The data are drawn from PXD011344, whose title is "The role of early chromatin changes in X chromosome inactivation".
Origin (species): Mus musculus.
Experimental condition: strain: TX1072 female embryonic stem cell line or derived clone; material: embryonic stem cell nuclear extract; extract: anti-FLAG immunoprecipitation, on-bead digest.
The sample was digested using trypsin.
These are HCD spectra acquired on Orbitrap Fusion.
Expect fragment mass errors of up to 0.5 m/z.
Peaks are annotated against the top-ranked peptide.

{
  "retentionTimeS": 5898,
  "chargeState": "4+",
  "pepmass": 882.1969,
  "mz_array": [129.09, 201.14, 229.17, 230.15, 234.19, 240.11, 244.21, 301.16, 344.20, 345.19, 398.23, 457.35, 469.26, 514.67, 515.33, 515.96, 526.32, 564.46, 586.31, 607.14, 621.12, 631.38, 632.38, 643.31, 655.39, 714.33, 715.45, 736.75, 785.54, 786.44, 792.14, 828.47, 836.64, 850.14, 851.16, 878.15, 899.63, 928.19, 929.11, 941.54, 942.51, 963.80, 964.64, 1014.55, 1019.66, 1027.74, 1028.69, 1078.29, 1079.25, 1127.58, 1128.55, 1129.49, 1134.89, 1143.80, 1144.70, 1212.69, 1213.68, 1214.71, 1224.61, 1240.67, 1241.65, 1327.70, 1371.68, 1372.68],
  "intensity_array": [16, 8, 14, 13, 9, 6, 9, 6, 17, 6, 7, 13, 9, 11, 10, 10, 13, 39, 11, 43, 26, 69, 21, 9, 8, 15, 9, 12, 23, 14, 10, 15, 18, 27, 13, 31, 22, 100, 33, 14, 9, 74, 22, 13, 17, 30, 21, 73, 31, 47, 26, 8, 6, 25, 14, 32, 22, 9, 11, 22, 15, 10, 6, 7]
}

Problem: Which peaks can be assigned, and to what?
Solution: 234.19 -> y2 +KS, 631.38 -> y6, 1212.69 -> y11, 607.14 -> y11²⁺, 785.54 -> y14²⁺ +ELD, 850.14 -> y15²⁺ +E, 899.63 -> y16²⁺ +V, 928.19 -> y17²⁺ +G, 963.80 -> y18²⁺ +A, 1027.74 -> y19²⁺ +Q, 1078.29 -> y20²⁺ +T, 1143.80 -> y21²⁺ +M, 229.17 -> b2 +ID, 344.20 -> b3 +D, 457.35 -> b4 +L, 586.31 -> b5 +E, 714.33 -> b6 +K, 828.47 -> b7 +N, 941.54 -> b8 +I, 1127.58 -> b10 +AD, 564.46 -> b10²⁺, 1240.67 -> b11 +L, 621.12 -> b11²⁺, 1371.68 -> b12 +M, 736.75 -> b13²⁺ +T, 836.64 -> b15²⁺ +QA, 655.39 -> y12-H2O²⁺, 201.14 -> a2, 1327.70 -> y12 or b24²⁺, 878.15 -> p-H2O⁴⁺, 632.38 -> y6 isotope, 942.51 -> b8 isotope, 1128.55 -> b10 isotope, 1213.68 -> y11 isotope, 1241.65 -> b11 isotope

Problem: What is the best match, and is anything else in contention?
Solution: IDDLEKNIADLMTQAGVEELDPENKIPTAQKS
ID confidence: 99%
Also possible: nothing close